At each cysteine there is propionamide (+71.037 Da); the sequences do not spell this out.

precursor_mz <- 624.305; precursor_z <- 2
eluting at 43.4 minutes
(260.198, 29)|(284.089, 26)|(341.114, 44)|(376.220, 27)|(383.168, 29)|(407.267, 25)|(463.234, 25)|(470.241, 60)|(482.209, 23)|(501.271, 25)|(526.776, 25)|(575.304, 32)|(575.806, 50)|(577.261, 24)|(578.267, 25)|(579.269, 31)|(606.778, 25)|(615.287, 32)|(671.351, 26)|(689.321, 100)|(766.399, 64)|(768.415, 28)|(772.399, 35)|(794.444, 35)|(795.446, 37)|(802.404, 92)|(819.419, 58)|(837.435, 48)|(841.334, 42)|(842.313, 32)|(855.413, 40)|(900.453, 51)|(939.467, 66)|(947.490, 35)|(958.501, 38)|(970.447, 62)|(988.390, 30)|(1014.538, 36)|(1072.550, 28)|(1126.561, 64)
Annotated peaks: none
Possible peptides: unidentified
Observed mass: 1246.595 Da

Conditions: In terms of species, the sample is from Homo sapiens. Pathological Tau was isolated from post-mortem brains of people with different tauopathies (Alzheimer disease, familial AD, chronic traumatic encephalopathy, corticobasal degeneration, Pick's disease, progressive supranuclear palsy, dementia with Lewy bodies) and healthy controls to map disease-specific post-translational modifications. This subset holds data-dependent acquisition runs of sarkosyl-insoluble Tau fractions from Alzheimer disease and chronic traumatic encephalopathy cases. Conditions of this sample: material: cerebral cortex; clinical group: Alzheimer disease; extract: sarkosyl-insoluble fraction. The digest was prepared with trypsin. Mass spectrometer used: timsTOF Pro.